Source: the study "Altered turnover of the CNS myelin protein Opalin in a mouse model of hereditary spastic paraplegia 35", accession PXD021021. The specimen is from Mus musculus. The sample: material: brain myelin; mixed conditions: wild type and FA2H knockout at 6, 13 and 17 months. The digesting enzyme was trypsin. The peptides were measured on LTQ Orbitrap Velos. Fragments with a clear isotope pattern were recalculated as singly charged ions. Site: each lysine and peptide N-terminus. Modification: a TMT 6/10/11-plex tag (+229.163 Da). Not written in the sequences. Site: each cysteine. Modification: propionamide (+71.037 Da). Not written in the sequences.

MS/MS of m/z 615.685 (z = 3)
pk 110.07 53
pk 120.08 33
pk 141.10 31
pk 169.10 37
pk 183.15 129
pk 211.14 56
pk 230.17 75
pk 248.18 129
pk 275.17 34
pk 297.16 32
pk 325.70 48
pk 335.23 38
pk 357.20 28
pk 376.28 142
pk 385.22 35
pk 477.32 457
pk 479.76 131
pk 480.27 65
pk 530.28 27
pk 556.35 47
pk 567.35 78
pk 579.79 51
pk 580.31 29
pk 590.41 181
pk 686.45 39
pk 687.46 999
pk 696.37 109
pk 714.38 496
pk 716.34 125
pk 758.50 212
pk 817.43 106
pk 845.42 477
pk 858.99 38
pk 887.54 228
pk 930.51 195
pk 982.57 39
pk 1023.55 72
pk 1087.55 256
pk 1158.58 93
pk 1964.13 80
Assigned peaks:
imm. H 110.07
internal AP-28 141.10
internal AP 169.10
internal PI-28 183.15
internal PI 211.14
whole tag 230.17
b_3-18^2 275.17
y_4-18^2 335.23
y_1 376.28
y_2 477.32
b_6^2 479.76
b_3 567.35
b_8^2 579.79
y_3 590.41
y_4 687.46
b_4-18 696.37
b_4 714.38
y_5 758.50
a_5 817.43
b_5 845.42
y_6 887.54
b_7-64 1023.55
b_7 1087.55
b_8 1158.58
Putative peptide: IHSM(+15.99)MIEAPITK [99%]
Modified residues: oxidation on M4
Formula: C76[13C]8H143N17[15N]2O22S2
Monoisotopic mass: 1844.0306 Da
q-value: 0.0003
Observed mass: 1844.033 Da
Order not shown by the fragments: I1-S3